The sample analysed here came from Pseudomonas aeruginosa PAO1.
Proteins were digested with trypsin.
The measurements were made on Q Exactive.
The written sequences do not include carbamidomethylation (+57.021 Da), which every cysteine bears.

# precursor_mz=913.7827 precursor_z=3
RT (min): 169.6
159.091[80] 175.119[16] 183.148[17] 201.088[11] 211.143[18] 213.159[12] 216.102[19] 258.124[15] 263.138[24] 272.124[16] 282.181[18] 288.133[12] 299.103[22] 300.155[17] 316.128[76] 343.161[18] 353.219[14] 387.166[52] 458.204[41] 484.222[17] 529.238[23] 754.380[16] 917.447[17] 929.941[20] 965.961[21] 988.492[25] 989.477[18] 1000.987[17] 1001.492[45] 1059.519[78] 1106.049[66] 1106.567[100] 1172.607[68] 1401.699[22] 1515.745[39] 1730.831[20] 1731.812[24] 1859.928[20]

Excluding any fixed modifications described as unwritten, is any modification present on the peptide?
The answer is no.

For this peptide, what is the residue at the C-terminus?
R, that is, arginine.

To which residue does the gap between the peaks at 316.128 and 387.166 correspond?
A residue mass of 71.037, that of alanine (A), matches the observed gap of 71.038.

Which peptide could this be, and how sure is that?
WEAAAPIAAGASQDEVIAAYAHEIER
Match probability: 99%
Next best: none

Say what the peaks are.
159.091 is imm. W, 175.119 is y(1), 183.148 is PI-CO internal, 201.088 is EA internal, 211.143 is PI internal, 213.159 is VI internal, 272.124 is EAA internal, 282.181 is API internal, 288.133 is a(2), 316.128 is b(2), 343.161 is EAAA internal, 353.219 is AAPI internal, 387.166 is b(3), 458.204 is b(4), 529.238 is b(5), 754.380 is y(6), 917.447 is y(7), 929.941 is y(17)^2, 988.492 is y(8), 1000.987 is y(19)^2, 1059.519 is y(9), 1106.049 is y(21)^2, 1172.607 is y(10), 1515.745 is y(13), 1730.831 is y(15)

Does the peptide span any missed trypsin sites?
Zero.